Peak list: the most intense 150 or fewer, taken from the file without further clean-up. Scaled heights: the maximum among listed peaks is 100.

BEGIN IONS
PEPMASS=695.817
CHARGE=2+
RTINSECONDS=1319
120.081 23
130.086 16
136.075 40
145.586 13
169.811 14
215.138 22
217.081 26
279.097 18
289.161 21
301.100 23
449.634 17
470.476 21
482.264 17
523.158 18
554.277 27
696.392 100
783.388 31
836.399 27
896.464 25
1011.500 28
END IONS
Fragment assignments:
289.161 y2 +NR
554.277 y4 +HQ
783.388 y6 +TQ
896.464 y7 +L
1011.500 y8 +D
217.081 b2 +TD
215.138 int. LT
279.097 int. DY
136.075 immonium Y
Possible sequences:
1. TDYDLTQHQNR: 90%
Molecular formula: C57H87N19O22 | Calculated monoisotopic mass: 1389.6273 Da | Cleavages seen: 6 of 10

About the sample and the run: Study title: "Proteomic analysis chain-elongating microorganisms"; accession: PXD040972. The sample: organism: Clostridium kluyveri-dominated enrichment culture; material: cell pellet; medium: mineral medium. The digestion used trypsin. Note that the data were acquired on Q Exactive with HCD fragmentation.